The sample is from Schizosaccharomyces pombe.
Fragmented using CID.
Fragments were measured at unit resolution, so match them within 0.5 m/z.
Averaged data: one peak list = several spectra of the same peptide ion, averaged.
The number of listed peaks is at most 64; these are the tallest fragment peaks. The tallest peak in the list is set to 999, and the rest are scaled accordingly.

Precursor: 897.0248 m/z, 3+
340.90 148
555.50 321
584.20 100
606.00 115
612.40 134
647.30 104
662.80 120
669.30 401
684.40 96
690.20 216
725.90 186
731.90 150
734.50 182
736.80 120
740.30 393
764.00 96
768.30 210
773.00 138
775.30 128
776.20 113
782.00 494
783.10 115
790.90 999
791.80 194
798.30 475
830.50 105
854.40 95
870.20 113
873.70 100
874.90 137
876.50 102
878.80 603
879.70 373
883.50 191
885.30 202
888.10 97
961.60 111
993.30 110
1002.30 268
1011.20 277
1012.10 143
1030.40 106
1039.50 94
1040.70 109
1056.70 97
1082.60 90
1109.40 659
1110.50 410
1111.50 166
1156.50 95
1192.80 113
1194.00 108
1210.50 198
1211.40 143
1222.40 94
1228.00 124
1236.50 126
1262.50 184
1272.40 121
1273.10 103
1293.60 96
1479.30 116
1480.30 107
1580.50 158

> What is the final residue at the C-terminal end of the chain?
K (lysine).

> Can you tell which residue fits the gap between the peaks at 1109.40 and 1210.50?
Observed difference: 101.10. Matching residue: threonine (T). Residue mass: 101.05.

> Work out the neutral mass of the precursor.
With 1.00728 as the proton mass, (m/z − 1.00728) × 3 = 2688.053 Da.

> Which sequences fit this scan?
#1 GC[Carbamidomethyl]SYAAEHC[Carbamidomethyl]GEAGETPEDVGSFC[Carbamidomethyl]AK 99%

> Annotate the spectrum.
555.50 -> y10^2, 647.30 -> b12^2, 669.30 -> y6, 734.50 -> y14^2, 740.30 -> b14^2, 768.30 -> y7, 782.00 -> b15-H2O^2, 790.90 -> b15^2, 830.50 -> b16-H2O^2, 961.60 -> b18^2, 1030.40 -> b20-H2O^2, 1039.50 -> b20^2, 1040.70 -> y19^2, 1109.40 -> y10, 1110.50 -> y10 M+1, 1156.50 -> b22^2, 1192.80 -> y22^2, 1210.50 -> y11, 1211.40 -> y11 M+1, 1222.40 -> b11, 1236.50 -> y23^2 or b23^2, 1272.40 -> b24^2, 1580.50 -> b15

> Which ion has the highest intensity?
The signal at m/z 790.90 is annotated b15^2: the first 15 residues (GCSYAAEHCGEAGET), charge 2+.

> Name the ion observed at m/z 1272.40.
The peak at m/z 1272.40 is the ion b24^2, which here means the first 24 residues (GCSYAAEHCGEAGETPEDVGSFCA), charge 2+.

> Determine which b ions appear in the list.
b11, b12, b14, b15, b18, b20, b22 and b24.